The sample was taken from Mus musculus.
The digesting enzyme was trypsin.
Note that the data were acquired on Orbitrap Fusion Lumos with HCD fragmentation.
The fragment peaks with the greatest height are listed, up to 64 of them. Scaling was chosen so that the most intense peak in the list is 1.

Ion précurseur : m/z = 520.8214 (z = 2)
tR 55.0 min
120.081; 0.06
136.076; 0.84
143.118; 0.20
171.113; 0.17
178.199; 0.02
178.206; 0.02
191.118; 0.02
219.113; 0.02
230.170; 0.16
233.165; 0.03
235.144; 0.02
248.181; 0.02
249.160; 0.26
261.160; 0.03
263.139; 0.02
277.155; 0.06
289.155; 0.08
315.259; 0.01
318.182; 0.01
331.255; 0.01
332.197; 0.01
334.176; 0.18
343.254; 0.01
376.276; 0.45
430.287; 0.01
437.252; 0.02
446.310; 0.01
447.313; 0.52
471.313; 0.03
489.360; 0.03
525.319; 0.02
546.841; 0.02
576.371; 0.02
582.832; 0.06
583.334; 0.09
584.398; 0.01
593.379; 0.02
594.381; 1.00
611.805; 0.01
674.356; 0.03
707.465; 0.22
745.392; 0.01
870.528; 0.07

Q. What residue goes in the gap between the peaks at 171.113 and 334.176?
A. The gap equals 163.063 and corresponds to tyrosine (Y), which has a residue mass of 163.063.

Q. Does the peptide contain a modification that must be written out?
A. Yes: a TMT 6/10/11-plex tag on K7.

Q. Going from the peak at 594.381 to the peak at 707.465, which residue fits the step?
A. Taking the difference yields 113.084, in agreement with leucine or isoleucine (L/I), residue mass 113.084.

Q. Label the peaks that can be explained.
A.
- 120.08: immonium F
- 136.08: immonium Y
- 143.12: a(2)
- 171.11: b(2)
- 191.12: internal FA-CO
- 219.11: internal FA
- 230.17: tag ion
- 233.17: internal IF-CO
- 235.14: internal VY-CO
- 249.16: internal YI-CO
- 261.16: internal IF
- 263.14: internal VY
- 277.16: internal YI
- 332.20: internal IFA
- 334.18: b(3)
- 376.28: y(1)
- 430.29: y(2)-NH3
- 447.31: y(2)
- 576.37: y(3)-H2O
- 594.38: y(3)
- 707.47: y(4)
- 870.53: y(5)

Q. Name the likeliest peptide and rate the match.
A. AVYIFAK[+229.1629], very high

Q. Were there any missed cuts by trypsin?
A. Count: 0.